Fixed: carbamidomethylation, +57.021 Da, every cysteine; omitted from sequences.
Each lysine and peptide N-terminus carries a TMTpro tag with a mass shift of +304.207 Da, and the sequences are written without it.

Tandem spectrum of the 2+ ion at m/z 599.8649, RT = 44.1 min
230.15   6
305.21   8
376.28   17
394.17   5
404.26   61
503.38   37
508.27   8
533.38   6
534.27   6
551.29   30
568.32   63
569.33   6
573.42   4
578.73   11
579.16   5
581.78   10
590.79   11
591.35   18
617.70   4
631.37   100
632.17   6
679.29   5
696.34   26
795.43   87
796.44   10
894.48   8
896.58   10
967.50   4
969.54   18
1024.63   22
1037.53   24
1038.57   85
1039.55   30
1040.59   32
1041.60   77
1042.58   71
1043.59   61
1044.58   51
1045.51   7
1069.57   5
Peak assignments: 568.32: y5 | 696.34: y6 | 795.43: y7 | 404.26: b1 | 503.38: b2 | 631.37: b3 | 896.58: b6 | 1024.63: b7 | 551.29: y5-NH3 | 679.29: y6-NH3 | 376.28: a1 | 590.79: p-H2O^2 | 569.33: y5 iso1 | 796.44: y7 iso1
Sequences that fit:
  VVQPPAQR	99%
Theoretical neutral mass: 1197.7154 Da | Error: -0.2 ppm | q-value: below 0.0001 | Protein match: Cell division protein SepF (sepF, A0A291Q6G8) | Position in protein: 64-71 | Species: Streptomyces formicae

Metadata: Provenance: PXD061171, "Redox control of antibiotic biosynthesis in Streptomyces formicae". The sample comes from Streptomyces formicae. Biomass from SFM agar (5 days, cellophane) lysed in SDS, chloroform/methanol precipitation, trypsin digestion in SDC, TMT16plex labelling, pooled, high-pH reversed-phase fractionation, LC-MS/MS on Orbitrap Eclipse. Conditions of this sample: material: whole-cell biomass; medium: SFM agar; time: 5 days growth. Enzyme used for proteolysis: trypsin. Instrument = Orbitrap Eclipse; fragmentation = CID. MS2 resolution: low (0.5 m/z tolerance).